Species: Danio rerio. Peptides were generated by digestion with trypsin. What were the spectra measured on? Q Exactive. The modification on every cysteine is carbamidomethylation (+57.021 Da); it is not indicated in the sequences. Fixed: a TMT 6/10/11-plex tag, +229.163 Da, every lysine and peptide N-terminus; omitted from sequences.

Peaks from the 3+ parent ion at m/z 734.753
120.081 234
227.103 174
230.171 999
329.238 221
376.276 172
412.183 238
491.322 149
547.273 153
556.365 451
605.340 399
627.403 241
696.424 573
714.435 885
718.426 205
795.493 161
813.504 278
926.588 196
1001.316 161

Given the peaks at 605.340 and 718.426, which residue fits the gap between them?
Spacing 113.086 -> leucine or isoleucine (L/I), residue mass 113.084.

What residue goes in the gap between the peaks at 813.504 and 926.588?
The interval measures 113.084 and matches leucine or isoleucine (L/I), residue mass 113.084.

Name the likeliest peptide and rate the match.
VLNASVIPEGQFIDNK
P(correct): 99%
Next best: none found

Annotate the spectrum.
376.276 [y(1)] | 605.340 [y(3)] | 718.426 [y(4)] | 329.238 [b(1)] | 556.365 [b(3)] | 627.403 [b(4)] | 714.435 [b(5)] | 813.504 [b(6)] | 926.588 [b(7)] | 696.424 [b(5)-H2O] | 795.493 [b(6)-H2O] | 227.103 [internal-PE] | 412.183 [internal-PEGQ] | 120.081 [Imm-F] | 230.171 [cleaved tag]

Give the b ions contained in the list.
b1, b3, b4, b5, b6 and b7.

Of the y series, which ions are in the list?
y1, y3 and y4.

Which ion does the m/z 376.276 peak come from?
m/z 376.276 = y(1); the last residue (K), charge 1+.

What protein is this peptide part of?
Myosin heavy chain, fast skeletal muscle (zgc:66156, A0AB32TF38), residues 727 to 742; it is shared, with other genes numbering 10.